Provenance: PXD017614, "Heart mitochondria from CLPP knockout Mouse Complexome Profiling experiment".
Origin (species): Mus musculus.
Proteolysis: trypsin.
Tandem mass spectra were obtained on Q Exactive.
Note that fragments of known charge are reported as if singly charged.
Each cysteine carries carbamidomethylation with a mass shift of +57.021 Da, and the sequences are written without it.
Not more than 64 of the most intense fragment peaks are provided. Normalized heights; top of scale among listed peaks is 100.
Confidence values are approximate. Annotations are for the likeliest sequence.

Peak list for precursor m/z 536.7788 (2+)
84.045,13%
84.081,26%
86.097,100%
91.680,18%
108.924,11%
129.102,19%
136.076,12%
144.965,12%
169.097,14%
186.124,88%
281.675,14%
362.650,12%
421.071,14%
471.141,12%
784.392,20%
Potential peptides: no confident match
Precursor neutral mass: 1071.543 Da